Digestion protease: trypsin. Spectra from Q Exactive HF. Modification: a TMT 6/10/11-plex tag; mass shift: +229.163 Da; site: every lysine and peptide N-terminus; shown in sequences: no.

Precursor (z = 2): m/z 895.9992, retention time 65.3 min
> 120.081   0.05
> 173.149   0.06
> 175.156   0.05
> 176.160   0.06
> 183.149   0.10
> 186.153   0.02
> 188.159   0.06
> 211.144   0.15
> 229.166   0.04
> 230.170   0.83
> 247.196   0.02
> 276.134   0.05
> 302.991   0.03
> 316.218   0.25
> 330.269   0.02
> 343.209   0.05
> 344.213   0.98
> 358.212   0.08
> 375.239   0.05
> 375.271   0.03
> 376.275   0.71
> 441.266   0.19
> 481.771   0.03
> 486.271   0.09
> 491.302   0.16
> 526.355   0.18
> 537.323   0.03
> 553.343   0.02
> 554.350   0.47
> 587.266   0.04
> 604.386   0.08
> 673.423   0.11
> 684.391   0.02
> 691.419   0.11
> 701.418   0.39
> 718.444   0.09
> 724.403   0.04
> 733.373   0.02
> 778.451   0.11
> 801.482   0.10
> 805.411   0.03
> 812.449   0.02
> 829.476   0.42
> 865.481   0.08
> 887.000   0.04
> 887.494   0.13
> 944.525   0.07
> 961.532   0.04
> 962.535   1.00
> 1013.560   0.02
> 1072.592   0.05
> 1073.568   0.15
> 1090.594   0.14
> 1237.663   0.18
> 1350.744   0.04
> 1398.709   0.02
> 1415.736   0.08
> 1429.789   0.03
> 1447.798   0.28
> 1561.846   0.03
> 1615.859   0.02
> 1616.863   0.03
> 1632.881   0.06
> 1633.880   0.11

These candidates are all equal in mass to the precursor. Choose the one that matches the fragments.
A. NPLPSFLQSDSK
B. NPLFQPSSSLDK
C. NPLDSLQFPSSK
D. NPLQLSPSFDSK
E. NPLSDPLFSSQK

Candidate B: NPLFQPSSSLDK. The b and y ions that match come to 9 for A, 20 for B, 9 for C, 10 for D and 9 for E.

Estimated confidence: confident, 99%
Fragment matches: 120.081 immonium F | 183.149 internal PL-CO | 211.144 internal PL | 230.170 intact tag | 276.134 internal FQ | 316.218 a1 | 344.213 b1 | 358.212 internal PLF | 376.275 y1 | 441.266 b2 | 481.771 y7^2 | 486.271 internal PLFQ | 491.302 y2 | 526.355 a3 | 537.323 b3-NH3 | 554.350 b3 | 587.266 internal PSSSLD | 604.386 y3 | 673.423 a4 | 684.391 b4-NH3 | 691.419 y4 | 701.418 b4 | 724.403 y11^2 | 778.451 y5 | 801.482 a5 | 812.449 b5-NH3 | 829.476 b5 | 865.481 y6 | 887.000 precursor-H2O^2 | 887.494 precursor-NH3^2 | 944.525 y7-H2O | 962.535 y7 | 1013.560 b7 | 1072.592 y8-H2O | 1073.568 y8-NH3 | 1090.594 y8 | 1237.663 y9 | 1350.744 y10 | 1398.709 b11-NH3 | 1415.736 b11 | 1429.789 y11-H2O | 1447.798 y11